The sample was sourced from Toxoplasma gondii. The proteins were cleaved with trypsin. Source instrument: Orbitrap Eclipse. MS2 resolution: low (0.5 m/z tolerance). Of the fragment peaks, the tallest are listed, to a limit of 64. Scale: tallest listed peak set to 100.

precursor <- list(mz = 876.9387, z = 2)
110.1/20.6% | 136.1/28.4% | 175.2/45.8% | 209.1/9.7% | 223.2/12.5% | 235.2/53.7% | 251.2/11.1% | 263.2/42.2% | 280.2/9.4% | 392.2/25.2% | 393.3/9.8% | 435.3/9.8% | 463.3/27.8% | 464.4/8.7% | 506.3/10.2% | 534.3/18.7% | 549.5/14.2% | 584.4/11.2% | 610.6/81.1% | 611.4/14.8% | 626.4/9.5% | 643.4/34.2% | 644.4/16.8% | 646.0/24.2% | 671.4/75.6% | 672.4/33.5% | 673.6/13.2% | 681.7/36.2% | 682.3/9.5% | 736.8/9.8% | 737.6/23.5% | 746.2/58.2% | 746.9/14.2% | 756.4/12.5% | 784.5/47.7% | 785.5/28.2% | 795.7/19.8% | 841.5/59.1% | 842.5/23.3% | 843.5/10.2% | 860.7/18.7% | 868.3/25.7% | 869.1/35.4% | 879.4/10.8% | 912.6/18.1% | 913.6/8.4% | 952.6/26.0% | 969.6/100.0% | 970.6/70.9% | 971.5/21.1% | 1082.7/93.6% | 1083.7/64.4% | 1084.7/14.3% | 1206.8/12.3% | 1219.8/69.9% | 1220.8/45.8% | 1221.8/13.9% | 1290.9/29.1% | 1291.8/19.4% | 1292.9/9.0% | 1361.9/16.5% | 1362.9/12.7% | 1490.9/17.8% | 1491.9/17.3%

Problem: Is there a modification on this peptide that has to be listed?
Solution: No, none to report.

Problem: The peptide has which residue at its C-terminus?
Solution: Arginine (R)

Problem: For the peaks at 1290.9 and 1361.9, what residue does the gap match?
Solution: Observed difference: 71.0. Matching residue: alanine (A). Residue mass: 71.0.

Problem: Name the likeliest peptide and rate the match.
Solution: YVEAAHIQGLSFFDR - 99%

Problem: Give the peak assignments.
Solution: 175.2 = y1+, 584.4 = y4+, 841.5 = y7+, 969.6 = y8+, 1082.7 = y9+, 1219.8 = y10+, 610.6 = y10++, 1290.9 = y11+, 646.0 = y11++, 1361.9 = y12+, 681.7 = y12++, 1490.9 = y13+, 746.2 = y13++, 795.7 = y14++, 263.2 = b2+, 392.2 = b3+, 463.3 = b4+, 534.3 = b5+, 912.6 = b8+, 235.2 = a2+, 435.3 = a4+, 506.3 = a5+, 643.4 = a6+, 671.4 = y5+ or b6+, 784.5 = y6+ or b7+, 952.6 = b9-NH3+ or y8-NH3+, 868.3 = precursor-H2O++, 110.1 = H immonium, 464.4 = b4+ M+1, 842.5 = y7+ M+1, 913.6 = b8+ M+1, 970.6 = y8+ M+1, 1083.7 = y9+ M+1, 1220.8 = y10+ M+1, 1291.8 = y11+ M+1, 1362.9 = y12+ M+1, 1491.9 = y13+ M+1

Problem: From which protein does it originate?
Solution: Uncharacterized protein (TGME49_226290, S8GFA6), residues 270 to 284.

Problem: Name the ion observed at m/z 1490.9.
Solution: m/z 1490.9 is assigned as y13+, that is, the last 13 residues (EAAHIQGLSFFDR), charge 1+.